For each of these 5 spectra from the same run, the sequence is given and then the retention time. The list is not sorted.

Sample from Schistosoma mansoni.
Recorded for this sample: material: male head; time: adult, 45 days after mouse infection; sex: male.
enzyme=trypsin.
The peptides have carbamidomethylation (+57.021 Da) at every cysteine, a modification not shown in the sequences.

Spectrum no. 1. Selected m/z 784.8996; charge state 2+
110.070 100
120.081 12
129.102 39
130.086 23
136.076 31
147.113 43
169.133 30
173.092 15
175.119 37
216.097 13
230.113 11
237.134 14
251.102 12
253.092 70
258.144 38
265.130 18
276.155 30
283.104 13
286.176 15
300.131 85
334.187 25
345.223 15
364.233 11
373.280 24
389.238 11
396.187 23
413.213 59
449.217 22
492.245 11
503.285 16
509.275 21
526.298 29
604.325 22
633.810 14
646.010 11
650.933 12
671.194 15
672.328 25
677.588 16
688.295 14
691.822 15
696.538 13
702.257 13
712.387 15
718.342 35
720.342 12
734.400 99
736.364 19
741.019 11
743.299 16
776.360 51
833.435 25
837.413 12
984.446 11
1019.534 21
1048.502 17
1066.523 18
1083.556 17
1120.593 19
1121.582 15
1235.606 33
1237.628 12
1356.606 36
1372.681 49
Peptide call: PVHDTSVTQTNIEK
Match confidence: firm
Identified fragments: 110.07: Imm-H; 129.10: y1-18; 130.09: y1-17; 147.11: y1; 169.13: a2; 258.14: y2-18; 276.16: y2; 334.19: b3; 389.24: y3; 449.22: b4; 503.29: y4; 604.33: y5; 718.34: b7-18; 736.36: b7; 833.44: y7; 837.41: b8; 1019.53: y9; 1048.50: b10-18; 1066.52: b10; 1120.59: y10; 1235.61: y11; 1372.68: y12
Eluted at 25.9 min

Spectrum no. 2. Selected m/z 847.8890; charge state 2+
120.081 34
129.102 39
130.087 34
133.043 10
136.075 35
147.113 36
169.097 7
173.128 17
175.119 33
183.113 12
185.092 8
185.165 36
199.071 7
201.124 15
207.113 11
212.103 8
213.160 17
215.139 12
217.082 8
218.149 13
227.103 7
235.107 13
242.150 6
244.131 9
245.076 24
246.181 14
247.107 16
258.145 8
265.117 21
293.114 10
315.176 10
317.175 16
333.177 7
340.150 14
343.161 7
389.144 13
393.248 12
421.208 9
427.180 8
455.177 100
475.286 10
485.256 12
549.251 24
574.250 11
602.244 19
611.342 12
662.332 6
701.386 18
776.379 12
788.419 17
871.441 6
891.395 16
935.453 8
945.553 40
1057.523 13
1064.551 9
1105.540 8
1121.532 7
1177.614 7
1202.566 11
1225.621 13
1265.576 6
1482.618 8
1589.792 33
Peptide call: VIGCCTLN[Deamidated]NISEDAK
Match confidence: good
Identified fragments: 129.10: y1-18; 130.09: y1-17; 133.04: Imm-C(cam); 147.11: y1; 185.17: a2; 201.12: y2-17; 213.16: b2; 218.15: y2; 333.18: y3; 343.16: LN[Deamidated]N internal; 549.25: y5; 662.33: y6; 776.38: y7; 1105.54: y10; 1265.58: y11; 1482.62: y13
Eluted at 85.1 min

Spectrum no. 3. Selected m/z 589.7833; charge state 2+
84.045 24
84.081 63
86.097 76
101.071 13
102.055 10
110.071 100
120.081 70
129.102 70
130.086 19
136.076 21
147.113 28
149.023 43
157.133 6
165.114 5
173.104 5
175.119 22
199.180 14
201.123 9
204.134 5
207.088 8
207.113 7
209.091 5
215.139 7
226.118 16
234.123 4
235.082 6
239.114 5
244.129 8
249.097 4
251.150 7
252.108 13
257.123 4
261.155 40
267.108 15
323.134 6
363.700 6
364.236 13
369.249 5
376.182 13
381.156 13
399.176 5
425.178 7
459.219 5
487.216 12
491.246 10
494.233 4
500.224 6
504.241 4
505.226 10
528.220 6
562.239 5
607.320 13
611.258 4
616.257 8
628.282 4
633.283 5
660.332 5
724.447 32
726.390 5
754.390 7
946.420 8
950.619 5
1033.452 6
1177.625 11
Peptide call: HNFYIQN[Deamidated]GGK
Match confidence: firm
Identified fragments: 84.05: Imm-Q-17; 84.08: Imm-K-17; 86.10: Imm-L/I; 101.07: Imm-Q; 110.07: Imm-H; 120.08: Imm-F; 129.10: y1-18; 130.09: y1-17; 136.08: Imm-Y; 147.11: y1; 204.13: y2; 235.08: b2-17; 244.13: y3-17; 252.11: b2; 261.16: y3; 376.18: y4; 399.18: b3; 425.18: NFY internal; 487.22: y5-17; 504.24: y5; 562.24: b4
Eluted at 28.9 min

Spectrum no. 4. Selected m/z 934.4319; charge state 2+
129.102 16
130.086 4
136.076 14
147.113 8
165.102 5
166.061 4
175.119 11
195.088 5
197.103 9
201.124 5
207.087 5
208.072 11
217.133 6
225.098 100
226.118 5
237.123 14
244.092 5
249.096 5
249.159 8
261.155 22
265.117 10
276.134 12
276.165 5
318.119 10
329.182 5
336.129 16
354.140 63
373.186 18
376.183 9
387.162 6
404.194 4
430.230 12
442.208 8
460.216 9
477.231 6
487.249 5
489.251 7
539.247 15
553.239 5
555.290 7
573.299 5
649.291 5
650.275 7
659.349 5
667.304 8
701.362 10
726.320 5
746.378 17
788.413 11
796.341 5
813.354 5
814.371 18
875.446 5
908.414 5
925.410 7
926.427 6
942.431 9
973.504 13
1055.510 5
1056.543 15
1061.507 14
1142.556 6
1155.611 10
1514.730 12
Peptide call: SHEPFQSIQFQYDNK
Match confidence: firm
Identified fragments: 129.10: y1-18; 130.09: y1-17; 136.08: Imm-Y; 147.11: y1; 197.10: a2; 201.12: SI internal; 207.09: b2-18; 225.10: b2; 261.16: y2; 276.13: FQ internal; 329.18: QSI internal; 336.13: b3-18; 354.14: b3; 373.19: PFQ internal; 376.18: y3; 404.19: QFQ internal; 460.22: PFQS internal; 539.25: y4; 573.30: PFQSI internal; 649.29: y5-18; 650.28: y5-17; 667.30: y5; 701.36: PFQSIQ internal; 726.32: b6; 813.35: b7; 814.37: y6; 925.41: y7-17; 926.43: b8; 942.43: y7; 1055.51: y8; 1142.56: y9; 1514.73: y12
Eluted at 89.3 min

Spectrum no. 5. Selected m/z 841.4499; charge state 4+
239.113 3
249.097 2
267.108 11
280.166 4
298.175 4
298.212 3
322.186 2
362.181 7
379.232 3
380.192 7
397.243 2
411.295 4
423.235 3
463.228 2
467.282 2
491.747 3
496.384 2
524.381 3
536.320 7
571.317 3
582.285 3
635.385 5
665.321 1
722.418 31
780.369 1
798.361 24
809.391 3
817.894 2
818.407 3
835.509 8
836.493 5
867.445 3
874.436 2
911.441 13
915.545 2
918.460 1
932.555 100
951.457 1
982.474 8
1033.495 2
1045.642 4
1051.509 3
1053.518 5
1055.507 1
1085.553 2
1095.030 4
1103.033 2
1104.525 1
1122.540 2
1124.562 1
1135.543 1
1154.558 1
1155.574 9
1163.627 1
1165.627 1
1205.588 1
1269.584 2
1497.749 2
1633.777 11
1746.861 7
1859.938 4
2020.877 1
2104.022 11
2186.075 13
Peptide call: HEITTTDLAATN[Deamidated]GVAHIIEDTLIPLSVITFR
Match confidence: good
Identified fragments: 239.11: a2; 249.10: b2-18; 267.11: b2; 280.17: PLS-18 internal; 298.18: PLS internal; 322.19: y2; 362.18: b3-18; 380.19: b3; 397.24: PLSV internal; 423.24: y3; 463.23: b4-18; 491.75: b9^2+; 536.32: y4; 582.29: b5; 635.39: y5; 665.32: b6-18; 722.42: y6; 798.36: b7; 835.51: y7; 911.44: b8; 932.56: y8; 982.47: b9; 1045.64: y9; 1053.52: b10; 1103.03: b21^2+; 1154.56: b11; 1269.58: b12; 1633.78: b16; 1746.86: b17; 1859.94: b18; 2104.02: b20
Eluted at 208.5 min